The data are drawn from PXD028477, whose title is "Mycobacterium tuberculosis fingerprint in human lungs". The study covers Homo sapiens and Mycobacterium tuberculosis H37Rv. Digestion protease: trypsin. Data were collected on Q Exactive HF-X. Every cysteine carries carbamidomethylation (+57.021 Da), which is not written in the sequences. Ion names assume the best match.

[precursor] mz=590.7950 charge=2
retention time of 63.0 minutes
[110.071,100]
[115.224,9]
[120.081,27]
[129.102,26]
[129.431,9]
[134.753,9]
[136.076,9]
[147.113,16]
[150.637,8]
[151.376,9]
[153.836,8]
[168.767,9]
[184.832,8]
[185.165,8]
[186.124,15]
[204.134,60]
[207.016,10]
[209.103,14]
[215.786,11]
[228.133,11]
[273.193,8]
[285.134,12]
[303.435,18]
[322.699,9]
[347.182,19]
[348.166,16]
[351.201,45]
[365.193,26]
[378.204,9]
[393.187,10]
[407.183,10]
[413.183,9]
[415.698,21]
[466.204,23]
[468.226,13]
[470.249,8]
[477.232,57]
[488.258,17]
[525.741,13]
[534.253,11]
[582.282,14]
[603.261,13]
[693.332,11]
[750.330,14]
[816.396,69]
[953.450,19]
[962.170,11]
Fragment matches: imm. H = 110.071; imm. F = 120.081; y1-H2O = 129.102; y1 = 147.113; y2-H2O = 186.124; y2 = 204.134; int HA = 209.103; b2 = 228.133; int HF = 285.134; b3-H2O = 347.182; b3-NH3 = 348.166; y3 = 351.201; b3 = 365.193; b7-NH3++ = 407.183; b7++ = 415.698; int HAQE = 466.204; y8-H2O++ = 468.226; y4-H2O = 470.249; y8++ = 477.232; y4 = 488.258; y9-NH3++ = 525.741; y9++ = 534.253; p-NH3++ = 582.282; b6 = 693.332; y7 = 816.396; y8 = 953.450
Likeliest peptide: LNHAQEHFGK (confidence 0.99)
Theoretical neutral mass: 1179.5785 Da; Intensity explained: 76%; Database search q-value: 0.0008; Source protein: Serotransferrin (TF, Q29443); Order taken from the database: A4-E6